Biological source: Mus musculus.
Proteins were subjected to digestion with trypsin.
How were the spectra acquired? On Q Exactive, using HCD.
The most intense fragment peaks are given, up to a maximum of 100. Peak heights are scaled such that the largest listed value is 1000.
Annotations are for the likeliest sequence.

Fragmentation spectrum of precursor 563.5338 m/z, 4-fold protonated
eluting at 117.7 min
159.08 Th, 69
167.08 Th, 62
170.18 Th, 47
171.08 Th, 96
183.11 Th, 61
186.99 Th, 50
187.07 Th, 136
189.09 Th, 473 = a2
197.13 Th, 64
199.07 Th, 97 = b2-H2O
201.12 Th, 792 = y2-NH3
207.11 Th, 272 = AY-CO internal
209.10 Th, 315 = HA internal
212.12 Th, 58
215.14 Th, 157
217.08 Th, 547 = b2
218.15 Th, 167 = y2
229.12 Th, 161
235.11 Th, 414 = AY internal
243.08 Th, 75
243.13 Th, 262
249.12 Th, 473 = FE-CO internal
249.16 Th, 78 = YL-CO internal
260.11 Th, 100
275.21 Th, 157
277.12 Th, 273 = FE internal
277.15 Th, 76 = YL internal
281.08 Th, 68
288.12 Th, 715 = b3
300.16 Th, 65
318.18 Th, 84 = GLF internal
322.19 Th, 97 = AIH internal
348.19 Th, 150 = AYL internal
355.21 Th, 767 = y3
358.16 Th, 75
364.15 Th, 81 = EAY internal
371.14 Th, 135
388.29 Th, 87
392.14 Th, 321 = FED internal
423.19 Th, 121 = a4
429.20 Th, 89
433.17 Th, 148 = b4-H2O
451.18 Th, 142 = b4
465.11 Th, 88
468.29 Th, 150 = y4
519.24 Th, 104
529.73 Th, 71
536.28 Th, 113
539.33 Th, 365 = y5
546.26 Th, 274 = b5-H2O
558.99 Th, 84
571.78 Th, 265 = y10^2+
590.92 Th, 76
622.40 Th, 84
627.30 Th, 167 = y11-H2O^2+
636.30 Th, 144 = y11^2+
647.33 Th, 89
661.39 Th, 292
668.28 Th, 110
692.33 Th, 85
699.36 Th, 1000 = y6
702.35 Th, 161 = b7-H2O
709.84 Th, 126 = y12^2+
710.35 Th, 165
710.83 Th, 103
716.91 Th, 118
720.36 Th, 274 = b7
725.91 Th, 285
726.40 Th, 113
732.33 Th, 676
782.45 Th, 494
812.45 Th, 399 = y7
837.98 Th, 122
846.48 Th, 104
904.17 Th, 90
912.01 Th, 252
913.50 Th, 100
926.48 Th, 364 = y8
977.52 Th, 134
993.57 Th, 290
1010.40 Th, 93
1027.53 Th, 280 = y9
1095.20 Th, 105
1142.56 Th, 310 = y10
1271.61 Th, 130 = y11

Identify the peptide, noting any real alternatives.
SEAYLVGLFEDTNLC[Carbamidomethyl]AIHAK (0.99)

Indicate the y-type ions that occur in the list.
y2, y3, y4, y5, y6, y7, y8, y9, y10, y11 and y12.

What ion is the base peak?
Ion: y6. m/z: 699.36. Corresponds to the last 6 residues (CAIHAK), charge 1+.